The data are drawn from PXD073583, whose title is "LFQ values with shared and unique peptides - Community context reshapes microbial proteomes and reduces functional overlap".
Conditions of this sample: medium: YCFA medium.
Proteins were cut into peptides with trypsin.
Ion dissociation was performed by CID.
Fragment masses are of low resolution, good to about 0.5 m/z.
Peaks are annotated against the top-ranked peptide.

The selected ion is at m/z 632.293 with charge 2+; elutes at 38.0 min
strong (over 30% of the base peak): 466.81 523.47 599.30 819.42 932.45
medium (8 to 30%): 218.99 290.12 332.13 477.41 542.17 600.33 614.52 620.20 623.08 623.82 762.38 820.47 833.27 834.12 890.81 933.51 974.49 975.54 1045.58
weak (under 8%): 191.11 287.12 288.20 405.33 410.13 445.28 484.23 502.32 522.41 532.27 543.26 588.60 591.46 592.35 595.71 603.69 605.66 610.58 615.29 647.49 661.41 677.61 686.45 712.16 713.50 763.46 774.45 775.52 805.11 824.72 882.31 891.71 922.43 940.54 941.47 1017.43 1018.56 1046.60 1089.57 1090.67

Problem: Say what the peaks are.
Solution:
  290.12 y2 +DR
  405.33 y3 +D
  542.17 y4 +H
  599.30 y5 +G
  762.38 y6 +Y
  819.42 y7 +G
  932.45 y8 +L
  466.81 y8++
  1045.58 y9 +I
  523.47 y9++
  218.99 b2 +SM
  332.13 b3 +I
  445.28 b4 +L
  502.32 b5 +G
  974.49 b9
  1089.57 b10 +D
  484.23 b5-H2O
  647.49 b6-H2O
  191.11 a2
  623.08 p-H2O++
  543.26 y4 M+1
  600.33 y5 M+1
  763.46 y6 M+1
  820.47 y7 M+1
  933.51 y8 M+1
  975.54 b9 M+1
  1046.60 y9 M+1
  1090.67 b10 M+1

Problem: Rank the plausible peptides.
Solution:
- SMILGYGHDDR, 99%

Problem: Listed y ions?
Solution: y2, y3, y4, y5, y6, y7, y8 and y9.